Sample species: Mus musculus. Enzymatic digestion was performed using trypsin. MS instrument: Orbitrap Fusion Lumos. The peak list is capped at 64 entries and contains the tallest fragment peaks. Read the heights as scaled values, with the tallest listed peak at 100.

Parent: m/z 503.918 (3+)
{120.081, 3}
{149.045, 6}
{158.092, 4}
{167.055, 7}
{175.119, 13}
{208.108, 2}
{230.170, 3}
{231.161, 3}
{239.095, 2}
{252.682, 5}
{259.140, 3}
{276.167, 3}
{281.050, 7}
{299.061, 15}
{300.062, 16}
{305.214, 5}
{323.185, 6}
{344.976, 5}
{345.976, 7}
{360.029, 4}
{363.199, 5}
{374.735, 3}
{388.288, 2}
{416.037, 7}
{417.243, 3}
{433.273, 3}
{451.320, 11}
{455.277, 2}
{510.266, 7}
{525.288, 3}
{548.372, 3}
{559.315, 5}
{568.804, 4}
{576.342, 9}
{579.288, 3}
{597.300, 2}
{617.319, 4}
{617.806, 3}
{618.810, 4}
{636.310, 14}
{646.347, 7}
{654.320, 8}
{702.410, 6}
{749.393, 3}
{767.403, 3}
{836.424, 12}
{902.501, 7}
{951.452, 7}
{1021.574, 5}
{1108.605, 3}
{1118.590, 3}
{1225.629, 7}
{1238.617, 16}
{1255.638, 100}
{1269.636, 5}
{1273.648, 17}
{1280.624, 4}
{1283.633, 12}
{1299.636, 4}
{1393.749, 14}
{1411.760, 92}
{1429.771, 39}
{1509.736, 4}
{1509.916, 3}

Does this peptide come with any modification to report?
Yes, list a TMTpro tag on the N-terminus and phosphorylation on S3.

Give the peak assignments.
imm(F)	120.081
y1-NH3	158.092
y1	175.119
b1++	231.161
y2-NH3	259.140
y2	276.167
cleaved tag	305.214
b3-H3PO4++	323.185
y3	363.199
y4	510.266
b7-H3PO4++	525.288
b2-NH3	559.315
b8-H3PO4++	568.804
b2	576.342
y5-H2O	579.288
y5	597.300
y6-H2O	636.310
y6	654.320
y7-H2O	749.393
y7	767.403
y8-H3PO4	836.424
b6-H3PO4	902.501
y9-H3PO4	951.452
prec	1509.736

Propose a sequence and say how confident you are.
[TMTpro]-RDS[Phospho]LGSFSTR, probability 0.85; else [TMTpro]-RDSLGS[Phospho]FSTR, probability 0.15